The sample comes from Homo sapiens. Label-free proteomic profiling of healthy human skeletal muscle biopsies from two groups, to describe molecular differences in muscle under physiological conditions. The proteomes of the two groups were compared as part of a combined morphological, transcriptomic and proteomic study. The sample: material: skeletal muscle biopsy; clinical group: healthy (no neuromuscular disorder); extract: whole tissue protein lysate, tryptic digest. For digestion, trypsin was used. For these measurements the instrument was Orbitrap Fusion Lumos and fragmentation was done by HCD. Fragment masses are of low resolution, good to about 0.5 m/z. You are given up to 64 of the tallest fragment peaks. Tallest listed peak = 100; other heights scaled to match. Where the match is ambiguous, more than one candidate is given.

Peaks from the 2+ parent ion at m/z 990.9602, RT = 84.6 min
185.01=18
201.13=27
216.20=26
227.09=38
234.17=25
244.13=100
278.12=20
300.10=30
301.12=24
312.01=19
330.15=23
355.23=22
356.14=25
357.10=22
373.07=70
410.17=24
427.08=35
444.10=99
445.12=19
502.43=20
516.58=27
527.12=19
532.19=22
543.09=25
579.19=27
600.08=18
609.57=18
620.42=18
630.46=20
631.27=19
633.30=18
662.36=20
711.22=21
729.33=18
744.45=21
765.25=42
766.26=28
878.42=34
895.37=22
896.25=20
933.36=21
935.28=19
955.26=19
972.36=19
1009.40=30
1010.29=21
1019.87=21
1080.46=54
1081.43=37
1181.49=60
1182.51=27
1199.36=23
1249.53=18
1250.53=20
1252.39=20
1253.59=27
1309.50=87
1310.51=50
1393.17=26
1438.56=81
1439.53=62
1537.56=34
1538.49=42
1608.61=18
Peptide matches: {"NEEAVEGATAMLWCELSK": "high, 99%"}
Mods: none
Backbone bonds with an ion: 13 of 17
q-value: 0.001
Protein match: Obscurin (OBSCN, Q5VST9)
Organism: Homo sapiens
Observed mass: 1979.906 Da
Fragment ions:
234.17,y(2)
579.19,y(5)
765.25,y(6)
878.42,y(7)
1009.40,y(8)
1080.46,y(9)
1181.49,y(10)
1252.39,y(11)
1309.50,y(12)
1438.56,y(13)
1537.56,y(14)
1608.61,y(15)
244.13,b(2)
373.07,b(3)
444.10,b(4)
543.09,b(5)
729.33,b(7)
972.36,b(10)
330.15,y(3)-NH3
227.09,b(2)-NH3
356.14,b(3)-NH3
427.08,b(4)-NH3
711.22,b(7)-H2O
955.26,b(10)-NH3
1199.36,b(12)-NH3
445.12,b(4) M+1
1010.29,y(8) M+1
1081.43,y(9) M+1
1182.51,y(10) M+1
1310.51,y(12) M+1
1439.53,y(13) M+1